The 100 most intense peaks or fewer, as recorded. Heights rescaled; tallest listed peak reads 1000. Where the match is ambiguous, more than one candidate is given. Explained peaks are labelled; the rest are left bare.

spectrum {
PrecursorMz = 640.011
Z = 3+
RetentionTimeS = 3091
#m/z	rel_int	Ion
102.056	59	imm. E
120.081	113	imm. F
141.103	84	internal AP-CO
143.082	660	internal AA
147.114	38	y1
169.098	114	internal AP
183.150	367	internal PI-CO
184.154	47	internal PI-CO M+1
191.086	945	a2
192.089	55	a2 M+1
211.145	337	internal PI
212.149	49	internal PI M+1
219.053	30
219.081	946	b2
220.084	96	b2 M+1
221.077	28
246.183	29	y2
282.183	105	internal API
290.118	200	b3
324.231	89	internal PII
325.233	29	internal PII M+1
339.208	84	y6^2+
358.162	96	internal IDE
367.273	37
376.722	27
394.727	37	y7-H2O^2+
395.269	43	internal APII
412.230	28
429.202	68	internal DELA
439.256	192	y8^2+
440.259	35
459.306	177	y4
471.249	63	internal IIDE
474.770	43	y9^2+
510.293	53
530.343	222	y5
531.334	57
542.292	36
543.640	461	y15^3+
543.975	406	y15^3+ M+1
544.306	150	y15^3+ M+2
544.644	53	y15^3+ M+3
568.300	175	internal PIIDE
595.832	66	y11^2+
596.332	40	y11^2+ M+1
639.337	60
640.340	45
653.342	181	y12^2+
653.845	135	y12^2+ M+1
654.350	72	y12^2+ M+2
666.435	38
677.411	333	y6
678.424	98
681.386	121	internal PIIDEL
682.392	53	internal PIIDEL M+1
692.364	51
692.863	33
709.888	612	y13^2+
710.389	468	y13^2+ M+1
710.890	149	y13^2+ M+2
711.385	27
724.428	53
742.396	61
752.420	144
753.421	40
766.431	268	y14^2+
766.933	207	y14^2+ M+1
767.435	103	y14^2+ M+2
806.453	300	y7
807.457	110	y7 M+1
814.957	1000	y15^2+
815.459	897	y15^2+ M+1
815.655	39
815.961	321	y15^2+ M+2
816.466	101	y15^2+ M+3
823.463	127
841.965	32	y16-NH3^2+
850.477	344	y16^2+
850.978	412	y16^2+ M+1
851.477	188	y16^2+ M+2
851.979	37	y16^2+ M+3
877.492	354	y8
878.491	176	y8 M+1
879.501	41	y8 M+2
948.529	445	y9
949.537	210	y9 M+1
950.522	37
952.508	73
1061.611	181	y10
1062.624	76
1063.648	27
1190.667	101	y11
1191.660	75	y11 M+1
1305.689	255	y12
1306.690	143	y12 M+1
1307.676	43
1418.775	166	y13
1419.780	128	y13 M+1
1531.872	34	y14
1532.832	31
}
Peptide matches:
#1 SMAPIIDELAAEFAGRVK: confident
Formula: C85H140N22O26S
Theoretical neutral mass: 1917.0030 Da
Share of listed intensity explained: 92%
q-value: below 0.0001
Order taken from the database: S1-M2, G15-R16

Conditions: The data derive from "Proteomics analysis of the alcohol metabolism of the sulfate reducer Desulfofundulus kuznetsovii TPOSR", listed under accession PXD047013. Source species: Desulfofundulus sp. TPOSR. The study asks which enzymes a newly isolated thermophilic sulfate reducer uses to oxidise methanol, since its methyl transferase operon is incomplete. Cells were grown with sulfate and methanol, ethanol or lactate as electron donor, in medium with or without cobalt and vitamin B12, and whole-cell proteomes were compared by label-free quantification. Sample conditions: strain: TPOSR (DSM 110707); genome: GCF_011393055.1; material: cells; treatment: lactate (20 mM) as electron donor; time: mid-exponential phase. Protein cleavage by trypsin. The measurements used Orbitrap Exploris 480 as the mass spectrometer and HCD for fragmentation.